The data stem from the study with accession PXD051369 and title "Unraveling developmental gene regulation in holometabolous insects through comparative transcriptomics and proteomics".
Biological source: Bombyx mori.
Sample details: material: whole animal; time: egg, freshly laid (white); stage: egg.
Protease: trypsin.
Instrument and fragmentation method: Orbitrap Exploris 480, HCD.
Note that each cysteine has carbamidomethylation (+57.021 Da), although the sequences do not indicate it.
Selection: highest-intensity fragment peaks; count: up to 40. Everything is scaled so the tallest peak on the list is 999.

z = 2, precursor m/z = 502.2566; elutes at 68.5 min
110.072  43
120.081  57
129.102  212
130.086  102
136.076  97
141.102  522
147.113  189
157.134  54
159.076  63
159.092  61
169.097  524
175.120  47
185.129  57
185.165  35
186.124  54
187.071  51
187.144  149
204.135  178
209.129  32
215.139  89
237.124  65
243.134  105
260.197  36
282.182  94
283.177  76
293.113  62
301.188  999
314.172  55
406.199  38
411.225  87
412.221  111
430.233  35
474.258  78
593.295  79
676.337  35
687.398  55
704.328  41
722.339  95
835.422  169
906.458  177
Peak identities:
- y1-H2O, 129.10
- y1-NH3, 130.09
- Y immonium, 136.08
- a2, 141.10
- y1, 147.11
- internal-AL-CO, 157.13
- b2, 169.10
- internal-AL, 185.13
- y2-H2O, 186.12
- y2, 204.14
- internal-LE-CO, 215.14
- internal-LE, 243.13
- b3, 282.18
- y3-H2O, 283.18
- internal-EY, 293.11
- y3, 301.19
- internal-ALE, 314.17
- internal-LEY, 406.20
- b4, 411.23
- y4-H2O, 412.22
- y4, 430.23
- y5, 593.30
- y6-H2O, 704.33
- y6, 722.34
- y7, 835.42
- y8, 906.46
Match: PALEYEPGK
Conf.: 99%
Other candidates: none
Mods: none
Chemical formula: C46H70N10O15
Calculated monoisotopic mass: 1002.5022 Da
Intensity explained: 84%
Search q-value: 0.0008
Species: Bombyx mori
Observed mass: 1002.499 Da